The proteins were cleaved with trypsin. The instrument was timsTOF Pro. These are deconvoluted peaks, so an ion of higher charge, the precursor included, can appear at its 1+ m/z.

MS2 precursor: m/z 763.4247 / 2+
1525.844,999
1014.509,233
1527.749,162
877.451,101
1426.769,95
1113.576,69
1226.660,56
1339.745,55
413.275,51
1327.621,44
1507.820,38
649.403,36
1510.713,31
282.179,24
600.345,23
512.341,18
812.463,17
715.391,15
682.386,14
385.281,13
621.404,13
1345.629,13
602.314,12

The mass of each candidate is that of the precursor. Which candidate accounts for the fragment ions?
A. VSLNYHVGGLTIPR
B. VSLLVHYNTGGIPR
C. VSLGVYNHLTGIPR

(B)

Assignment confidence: secure
What each peak is:
- 282.179: b3-H2O
- 385.281: a4
- 413.275: b4
- 512.341: b5
- 600.345: y6
- 621.404: a6
- 649.403: b6
- 812.463: b7
- 877.451: y8
- 1014.509: y9
- 1113.576: y10
- 1226.660: y11
- 1339.745: y12
- 1426.769: y13
- 1525.844: p